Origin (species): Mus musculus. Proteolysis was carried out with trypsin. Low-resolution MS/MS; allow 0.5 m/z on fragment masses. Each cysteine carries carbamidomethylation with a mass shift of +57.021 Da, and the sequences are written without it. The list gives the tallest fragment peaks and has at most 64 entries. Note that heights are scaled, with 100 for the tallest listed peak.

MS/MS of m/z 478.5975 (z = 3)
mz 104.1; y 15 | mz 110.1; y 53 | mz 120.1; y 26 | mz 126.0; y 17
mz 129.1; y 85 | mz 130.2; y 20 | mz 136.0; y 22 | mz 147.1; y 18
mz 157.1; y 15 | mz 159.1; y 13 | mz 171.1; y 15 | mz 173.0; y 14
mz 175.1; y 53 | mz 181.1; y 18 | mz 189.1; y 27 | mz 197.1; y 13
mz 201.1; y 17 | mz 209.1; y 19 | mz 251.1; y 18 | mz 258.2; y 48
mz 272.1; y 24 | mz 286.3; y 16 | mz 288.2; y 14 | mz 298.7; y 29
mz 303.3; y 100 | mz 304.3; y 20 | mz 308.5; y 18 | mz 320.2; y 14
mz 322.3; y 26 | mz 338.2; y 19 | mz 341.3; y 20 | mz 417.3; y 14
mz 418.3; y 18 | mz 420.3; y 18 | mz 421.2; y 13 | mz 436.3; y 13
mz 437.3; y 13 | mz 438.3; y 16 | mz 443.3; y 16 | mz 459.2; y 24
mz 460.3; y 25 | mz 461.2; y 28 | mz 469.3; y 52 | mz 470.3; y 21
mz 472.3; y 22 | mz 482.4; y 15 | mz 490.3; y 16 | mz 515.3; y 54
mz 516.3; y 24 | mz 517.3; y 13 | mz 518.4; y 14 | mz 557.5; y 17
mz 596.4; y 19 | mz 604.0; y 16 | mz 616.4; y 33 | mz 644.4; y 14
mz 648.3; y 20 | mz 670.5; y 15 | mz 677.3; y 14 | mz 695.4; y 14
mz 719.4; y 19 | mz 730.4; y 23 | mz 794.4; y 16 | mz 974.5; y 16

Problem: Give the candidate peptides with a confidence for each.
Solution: MSLKGTTVTPDKR (0.99)

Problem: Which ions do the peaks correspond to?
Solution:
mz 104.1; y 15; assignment immonium M | mz 110.1; y 53; assignment b2²⁺ | mz 120.1; y 26; assignment unassigned | mz 126.0; y 17; assignment unassigned
mz 129.1; y 85; assignment unassigned | mz 130.2; y 20; assignment unassigned | mz 136.0; y 22; assignment unassigned | mz 147.1; y 18; assignment unassigned
mz 157.1; y 15; assignment unassigned | mz 159.1; y 13; assignment unassigned | mz 171.1; y 15; assignment unassigned | mz 173.0; y 14; assignment unassigned
mz 175.1; y 53; assignment y1 | mz 181.1; y 18; assignment unassigned | mz 189.1; y 27; assignment unassigned | mz 197.1; y 13; assignment unassigned
mz 201.1; y 17; assignment b2-H2O | mz 209.1; y 19; assignment unassigned | mz 251.1; y 18; assignment unassigned | mz 258.2; y 48; assignment y4²⁺
mz 272.1; y 24; assignment unassigned | mz 286.3; y 16; assignment unassigned | mz 288.2; y 14; assignment unassigned | mz 298.7; y 29; assignment unassigned
mz 303.3; y 100; assignment y2 | mz 304.3; y 20; assignment unassigned | mz 308.5; y 18; assignment unassigned | mz 320.2; y 14; assignment unassigned
mz 322.3; y 26; assignment unassigned | mz 338.2; y 19; assignment unassigned | mz 341.3; y 20; assignment unassigned | mz 417.3; y 14; assignment unassigned
mz 418.3; y 18; assignment y3 | mz 420.3; y 18; assignment unassigned | mz 421.2; y 13; assignment unassigned | mz 436.3; y 13; assignment unassigned
mz 437.3; y 13; assignment unassigned | mz 438.3; y 16; assignment unassigned | mz 443.3; y 16; assignment b4-NH3 | mz 459.2; y 24; assignment y8²⁺
mz 460.3; y 25; assignment b4 or b9²⁺ | mz 461.2; y 28; assignment unassigned | mz 469.3; y 52; assignment unassigned | mz 470.3; y 21; assignment unassigned
mz 472.3; y 22; assignment unassigned | mz 482.4; y 15; assignment unassigned | mz 490.3; y 16; assignment unassigned | mz 515.3; y 54; assignment y4
mz 516.3; y 24; assignment y4 iso1 | mz 517.3; y 13; assignment unassigned | mz 518.4; y 14; assignment unassigned | mz 557.5; y 17; assignment b11-H2O²⁺
mz 596.4; y 19; assignment unassigned | mz 604.0; y 16; assignment unassigned | mz 616.4; y 33; assignment y5 | mz 644.4; y 14; assignment unassigned
mz 648.3; y 20; assignment unassigned | mz 670.5; y 15; assignment unassigned | mz 677.3; y 14; assignment unassigned | mz 695.4; y 14; assignment unassigned
mz 719.4; y 19; assignment b7 | mz 730.4; y 23; assignment unassigned | mz 794.4; y 16; assignment unassigned | mz 974.5; y 16; assignment y9